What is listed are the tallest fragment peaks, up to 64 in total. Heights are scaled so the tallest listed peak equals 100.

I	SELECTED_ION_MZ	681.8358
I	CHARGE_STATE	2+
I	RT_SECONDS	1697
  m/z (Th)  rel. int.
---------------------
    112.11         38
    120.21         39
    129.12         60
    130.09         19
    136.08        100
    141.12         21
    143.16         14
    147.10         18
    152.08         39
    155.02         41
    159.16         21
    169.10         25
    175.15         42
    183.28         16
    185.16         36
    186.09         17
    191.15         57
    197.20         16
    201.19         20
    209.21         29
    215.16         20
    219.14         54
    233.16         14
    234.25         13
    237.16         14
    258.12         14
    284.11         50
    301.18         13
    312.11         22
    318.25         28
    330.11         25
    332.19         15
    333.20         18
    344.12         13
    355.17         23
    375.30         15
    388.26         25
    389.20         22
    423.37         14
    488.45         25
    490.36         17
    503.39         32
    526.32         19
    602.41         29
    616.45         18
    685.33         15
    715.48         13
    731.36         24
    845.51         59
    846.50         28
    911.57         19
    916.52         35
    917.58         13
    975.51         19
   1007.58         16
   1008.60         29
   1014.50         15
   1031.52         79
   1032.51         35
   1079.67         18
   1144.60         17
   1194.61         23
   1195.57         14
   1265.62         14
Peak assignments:
120.21 imm. F
175.15 y1
191.15 a2
201.19 b2-18
219.14 b2
332.19 b3
388.26 y3
503.39 y4
602.41 y5
731.36 y6
916.52 y8
917.58 y8 M+1
975.51 b9
1014.50 y9-17
1031.52 y9
1032.51 y9 M+1
1144.60 y10
Assignment: AFIN(+0.98)GQEVDVNR (confidence 90%); AFINGQ(+0.98)EVDVNR (confidence 5%)
Positional isomers that this scan does not fully resolve.
Modifications: deamidation on N4; Theoretical neutral mass: 1361.6575 Da; Precursor error: -0.4 ppm; Share of listed intensity explained: 32%; Backbone bonds with an ion: 8 of 11; Species: Escherichia coli

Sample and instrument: The analysed material came from Escherichia coli. Experimental condition: material: cell pellet; medium: Mueller-Hinton II broth; time: overnight culture. Proteolytic enzyme: trypsin. Fragmentation was carried out by HCD, with Orbitrap Fusion Lumos as the instrument. Fragment tolerance: 0.5 m/z.